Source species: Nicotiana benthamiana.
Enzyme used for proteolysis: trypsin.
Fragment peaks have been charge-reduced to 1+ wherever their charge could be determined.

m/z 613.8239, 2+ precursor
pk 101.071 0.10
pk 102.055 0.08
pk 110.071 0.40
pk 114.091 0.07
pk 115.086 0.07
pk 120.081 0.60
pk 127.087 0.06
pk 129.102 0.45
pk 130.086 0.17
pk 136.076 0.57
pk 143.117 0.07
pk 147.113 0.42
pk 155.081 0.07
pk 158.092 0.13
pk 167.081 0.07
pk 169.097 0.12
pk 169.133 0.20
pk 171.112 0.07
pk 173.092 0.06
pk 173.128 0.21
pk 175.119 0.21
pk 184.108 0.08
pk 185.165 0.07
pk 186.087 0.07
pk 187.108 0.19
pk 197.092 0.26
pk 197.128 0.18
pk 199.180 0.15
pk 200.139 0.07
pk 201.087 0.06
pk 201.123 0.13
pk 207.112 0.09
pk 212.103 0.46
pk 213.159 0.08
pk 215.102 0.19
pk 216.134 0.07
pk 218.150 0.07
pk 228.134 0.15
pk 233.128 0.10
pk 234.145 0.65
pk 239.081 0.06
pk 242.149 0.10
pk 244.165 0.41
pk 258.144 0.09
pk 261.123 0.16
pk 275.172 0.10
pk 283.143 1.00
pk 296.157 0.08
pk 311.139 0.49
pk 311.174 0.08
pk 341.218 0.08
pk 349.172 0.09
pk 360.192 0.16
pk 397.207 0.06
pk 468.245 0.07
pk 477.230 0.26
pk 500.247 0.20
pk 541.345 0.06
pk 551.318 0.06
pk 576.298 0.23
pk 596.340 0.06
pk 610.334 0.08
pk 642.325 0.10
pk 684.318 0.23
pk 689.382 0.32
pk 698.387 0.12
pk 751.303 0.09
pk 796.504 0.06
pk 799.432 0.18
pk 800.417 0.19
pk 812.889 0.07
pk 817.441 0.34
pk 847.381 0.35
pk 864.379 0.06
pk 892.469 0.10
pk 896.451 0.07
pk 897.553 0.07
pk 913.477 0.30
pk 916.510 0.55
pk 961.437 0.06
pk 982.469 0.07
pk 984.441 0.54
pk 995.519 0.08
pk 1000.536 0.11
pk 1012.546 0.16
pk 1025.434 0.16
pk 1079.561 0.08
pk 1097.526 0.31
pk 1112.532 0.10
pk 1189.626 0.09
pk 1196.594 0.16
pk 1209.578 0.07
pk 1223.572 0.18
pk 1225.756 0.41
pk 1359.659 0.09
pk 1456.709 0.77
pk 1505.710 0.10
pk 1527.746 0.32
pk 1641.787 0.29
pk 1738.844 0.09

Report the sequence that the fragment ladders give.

The neutral mass of the precursor (m/z 613.8239, 2+) is 1225.633 Da.

y-ion series, C-terminus onward, starting at 19.018 (water plus a proton):
y1 147.113: +128.095 = K
y2 275.172: +128.059 = Q
y4 477.230: +202.058 = a gap, perhaps A + M, or D + S
y5 576.298: +99.068 = V
y6 689.382: +113.084 = L/I
y7 817.441: +128.059 = Q
y8 916.510: +99.069 = V
Final y -> MH+: 310.13 = a gap, perhaps F + Y

Reading, N- to C-terminus: {310.13}VQLV{202.058}QK (unresolved stretches are given as masses). I and L are not distinguished.

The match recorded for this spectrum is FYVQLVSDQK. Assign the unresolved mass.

Gap 310.13 -> FY (310.132)
Gap 202.058 -> SD (202.059)
Peptide mass: 1225.634 Da (calculated).

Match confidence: high, 99%
Matched peaks: y1 147.11, y2 275.17, y4 477.23, y5 576.30, y6 689.38, y7 817.44, y8 916.51, b2 311.14, y1-H2O 129.10, y1-NH3 130.09, y2-NH3 258.14, y7-H2O 799.43, y7-NH3 800.42, a2 283.14, int. VQL 341.22, imm(Q) 101.07, imm(F) 120.08, imm(Y) 136.08